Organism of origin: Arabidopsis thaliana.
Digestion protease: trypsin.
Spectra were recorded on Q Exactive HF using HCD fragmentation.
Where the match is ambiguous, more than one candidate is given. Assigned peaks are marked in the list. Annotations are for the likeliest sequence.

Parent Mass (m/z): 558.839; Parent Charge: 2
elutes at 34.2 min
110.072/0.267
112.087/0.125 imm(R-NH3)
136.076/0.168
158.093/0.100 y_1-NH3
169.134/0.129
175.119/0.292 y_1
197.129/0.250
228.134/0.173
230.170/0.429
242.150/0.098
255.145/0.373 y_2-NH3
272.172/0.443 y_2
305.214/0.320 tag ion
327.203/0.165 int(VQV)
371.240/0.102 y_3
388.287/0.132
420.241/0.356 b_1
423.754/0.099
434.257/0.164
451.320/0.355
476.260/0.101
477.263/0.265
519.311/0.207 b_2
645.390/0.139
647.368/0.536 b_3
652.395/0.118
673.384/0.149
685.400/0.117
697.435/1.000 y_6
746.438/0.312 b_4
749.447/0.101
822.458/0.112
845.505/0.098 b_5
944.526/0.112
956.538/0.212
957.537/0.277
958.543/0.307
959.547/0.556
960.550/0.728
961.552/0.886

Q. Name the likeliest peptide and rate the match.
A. [TMTpro]-DVQVVPR
Confidence: very high
Alternatives: none found

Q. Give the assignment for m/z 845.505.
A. The peak at m/z 845.505 belongs to b_5, i.e. the first 5 residues (DVQVV), charge 1+.

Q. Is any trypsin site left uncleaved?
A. It has none.

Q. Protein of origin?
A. F14L17.11 protein (F14L17.11, Q9M9S8), residues 374 to 380; number of other genes with the same peptide: 1.